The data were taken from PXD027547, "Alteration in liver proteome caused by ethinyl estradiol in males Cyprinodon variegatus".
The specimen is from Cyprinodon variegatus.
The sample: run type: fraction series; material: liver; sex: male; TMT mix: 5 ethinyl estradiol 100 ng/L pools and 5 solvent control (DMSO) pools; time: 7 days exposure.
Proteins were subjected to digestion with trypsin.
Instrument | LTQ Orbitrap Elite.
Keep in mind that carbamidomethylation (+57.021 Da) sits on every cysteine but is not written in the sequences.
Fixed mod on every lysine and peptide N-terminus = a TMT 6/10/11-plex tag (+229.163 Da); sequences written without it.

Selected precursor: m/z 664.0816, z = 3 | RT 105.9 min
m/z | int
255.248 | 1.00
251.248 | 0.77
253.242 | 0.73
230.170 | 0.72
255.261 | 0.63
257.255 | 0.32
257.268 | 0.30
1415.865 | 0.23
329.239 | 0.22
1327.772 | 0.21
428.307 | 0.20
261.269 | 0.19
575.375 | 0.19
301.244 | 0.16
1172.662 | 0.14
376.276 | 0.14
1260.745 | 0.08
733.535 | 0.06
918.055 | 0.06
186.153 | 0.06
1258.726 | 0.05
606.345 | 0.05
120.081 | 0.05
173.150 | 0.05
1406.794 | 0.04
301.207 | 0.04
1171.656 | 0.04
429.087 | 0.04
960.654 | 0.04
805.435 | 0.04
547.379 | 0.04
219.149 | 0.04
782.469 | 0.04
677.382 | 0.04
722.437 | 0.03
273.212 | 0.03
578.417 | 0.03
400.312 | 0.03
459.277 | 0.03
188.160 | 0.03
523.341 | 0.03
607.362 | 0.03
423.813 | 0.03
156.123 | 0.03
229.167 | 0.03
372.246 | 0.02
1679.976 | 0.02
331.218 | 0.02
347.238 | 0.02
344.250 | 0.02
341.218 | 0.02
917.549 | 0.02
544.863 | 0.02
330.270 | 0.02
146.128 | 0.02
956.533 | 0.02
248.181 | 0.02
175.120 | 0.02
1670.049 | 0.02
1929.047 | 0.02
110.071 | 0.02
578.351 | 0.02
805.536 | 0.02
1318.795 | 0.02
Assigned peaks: 120.081 = imm. F | 230.170 = intact tag | 301.244 = a1+ | 329.239 = b1+ | 376.276 = y1+ | 400.312 = a2+ | 423.813 = y3++ | 428.307 = b2+ | 544.863 = y5++ | 547.379 = a3+ | 575.375 = b3+ | 733.535 = y2+ | 960.654 = y4+ | 1415.865 = y8+
Sequence: VVFPTEQNLKK
Posterior probability: 99%
Mods: only the fixed ones | Monoisotopic mass: 1989.2231 Da | Protein: Si:ch211-117n7.7 (A0A3Q2DRQ7) | Residues: 206-216 | Precursor neutral mass: 1989.223 Da | Residues the ladder does not order: P4-E6